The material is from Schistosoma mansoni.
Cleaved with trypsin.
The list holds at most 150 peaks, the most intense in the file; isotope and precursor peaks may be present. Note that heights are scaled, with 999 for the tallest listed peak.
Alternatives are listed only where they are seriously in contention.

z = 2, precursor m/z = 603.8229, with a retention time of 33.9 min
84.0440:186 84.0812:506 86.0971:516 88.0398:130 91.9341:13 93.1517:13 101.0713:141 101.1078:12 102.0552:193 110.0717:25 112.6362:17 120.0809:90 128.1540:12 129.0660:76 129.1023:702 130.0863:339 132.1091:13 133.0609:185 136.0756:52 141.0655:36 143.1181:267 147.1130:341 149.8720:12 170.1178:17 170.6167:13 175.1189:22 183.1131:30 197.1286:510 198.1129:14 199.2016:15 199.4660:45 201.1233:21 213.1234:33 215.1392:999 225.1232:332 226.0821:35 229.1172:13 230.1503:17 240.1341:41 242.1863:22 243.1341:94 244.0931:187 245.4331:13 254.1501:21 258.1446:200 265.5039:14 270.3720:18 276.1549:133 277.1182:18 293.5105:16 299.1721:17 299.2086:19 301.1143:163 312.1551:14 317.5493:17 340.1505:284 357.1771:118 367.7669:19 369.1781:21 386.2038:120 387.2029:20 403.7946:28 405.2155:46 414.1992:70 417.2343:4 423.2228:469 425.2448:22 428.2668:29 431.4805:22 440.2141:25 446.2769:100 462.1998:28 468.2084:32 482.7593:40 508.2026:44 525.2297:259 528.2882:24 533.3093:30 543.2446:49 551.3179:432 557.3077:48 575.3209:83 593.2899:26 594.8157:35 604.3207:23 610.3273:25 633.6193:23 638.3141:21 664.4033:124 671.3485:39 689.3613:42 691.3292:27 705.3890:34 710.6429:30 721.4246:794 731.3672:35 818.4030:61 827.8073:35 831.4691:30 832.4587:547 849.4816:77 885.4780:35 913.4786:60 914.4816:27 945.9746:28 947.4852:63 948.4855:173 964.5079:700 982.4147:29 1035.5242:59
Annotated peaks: 147.1130 y1 +K, 276.1549 y2 +E, 423.2228 y3 +F, 551.3179 y4 +K, 664.4033 y5 +I, 721.4246 y6 +G, 849.4816 y7 +Q, 425.2448 y7++, 964.5079 y8 +D, 482.7593 y8++, 243.1341 b2 +EL, 543.2446 b5 +DQG, 129.1023 y1-H2O, 130.0863 y1-NH3, 258.1446 y2-H2O, 405.2155 y3-H2O, 533.3093 y4-H2O, 831.4691 y7-H2O, 832.4587 y7-NH3, 947.4852 y8-NH3, 225.1232 b2-H2O, 340.1505 b3-H2O, 468.2084 b4-H2O, 525.2297 b5-H2O, 638.3141 b6-H2O, 913.4786 b8-H2O, 102.0552 a1, 215.1392 a2, 594.8157 prec-H2O++, 201.1233 internal LD-CO, 229.1172 internal LD, 242.1863 internal IK, 244.0931 internal DQ, 277.1182 internal FE, 299.1721 internal QGI, 299.2086 internal GIK, 301.1143 internal DQG, 357.1771 internal LDQ, 414.1992 internal LDQG, 446.2769 internal GIKF, 84.0440 immonium E-H2O, 84.0812 immonium K-NH3, 86.0971 immonium L/I, 88.0398 immonium D, 101.0713 immonium Q, 101.1078 immonium K, 120.0809 immonium F, 914.4816 b8-H2O 13C
Interpretation: ELDQGIKFEK, probability 99%
Theoretical neutral mass: 1205.6292 Da | Mass error: +1.7 ppm | Intensity explained: 77% | Residues the ladder does not order: E1-L2